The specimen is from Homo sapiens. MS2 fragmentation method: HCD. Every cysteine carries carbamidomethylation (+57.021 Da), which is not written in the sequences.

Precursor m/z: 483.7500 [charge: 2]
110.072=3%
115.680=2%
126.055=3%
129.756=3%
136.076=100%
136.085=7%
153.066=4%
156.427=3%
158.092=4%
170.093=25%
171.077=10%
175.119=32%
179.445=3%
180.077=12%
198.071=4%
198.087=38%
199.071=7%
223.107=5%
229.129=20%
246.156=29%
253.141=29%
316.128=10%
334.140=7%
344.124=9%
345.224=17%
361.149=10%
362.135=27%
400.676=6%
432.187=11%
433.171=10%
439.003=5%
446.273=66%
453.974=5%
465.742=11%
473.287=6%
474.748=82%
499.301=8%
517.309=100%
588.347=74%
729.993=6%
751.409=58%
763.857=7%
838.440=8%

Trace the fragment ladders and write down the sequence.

Precursor: m/z 483.7500; charge: 2+; neutral mass: 965.485 Da.

y series read C-terminus first; origin at water plus a proton (19.018):
y1 175.119: +156.101 = R
y2 246.156: +71.037 = A
y3 345.224: +99.068 = V
y4 446.273: +101.049 = T
y5 517.309: +71.036 = A
y6 588.347: +71.038 = A
y7 751.409: +163.062 = Y
y8 838.440: +87.031 = S
Gap between the last y ion and the whole peptide (MH+): 128.05 = Q

QSYAATVAR, calculated mass 965.493 Da, is the peptide that was matched.

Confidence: probable
Ions assigned: 175.119: y1, 246.156: y2, 345.224: y3, 446.273: y4, 517.309: y5, 588.347: y6, 751.409: y7, 838.440: y8, 158.092: y1-17, 229.129: y2-17, 499.301: y5-18, 198.087: b2-18, 199.071: b2-17, 361.149: b3-18, 362.135: b3-17, 432.187: b4-18, 433.171: b4-17, 474.748: parent-18(2+), 136.076: imm. Y